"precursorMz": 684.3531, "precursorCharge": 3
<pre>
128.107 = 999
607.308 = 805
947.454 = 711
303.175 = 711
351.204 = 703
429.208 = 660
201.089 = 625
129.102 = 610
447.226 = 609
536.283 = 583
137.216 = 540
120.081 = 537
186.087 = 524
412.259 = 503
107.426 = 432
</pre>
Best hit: [Acetyl]-LFGSVTNADIAEALAGQGFK [tentative, 40%]; else something unlisted [tentative, 60%]
Interpreted peaks: immonium F at 120.081 | a(1) at 128.107 | y(1)-18 at 129.102 | internal-NA at 186.087 | internal-AE at 201.089 | b(2) at 303.175 | y(3) at 351.204 | b(4)-18 at 429.208 | b(4) at 447.226 | y(5) at 536.283 | b(9) at 947.454

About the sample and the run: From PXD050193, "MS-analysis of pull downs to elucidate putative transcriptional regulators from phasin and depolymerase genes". Sampled organism(s): Cupriavidus necator H16. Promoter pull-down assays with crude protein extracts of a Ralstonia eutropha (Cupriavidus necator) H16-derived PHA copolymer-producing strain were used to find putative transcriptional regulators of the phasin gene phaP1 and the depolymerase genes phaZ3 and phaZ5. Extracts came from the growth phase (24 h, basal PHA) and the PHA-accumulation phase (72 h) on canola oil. Protease for the digest: trypsin. The spectra were recorded on Q Exactive HF. Multiply charged fragments may be listed at their singly charged m/z, since the data were charge-deconvoluted.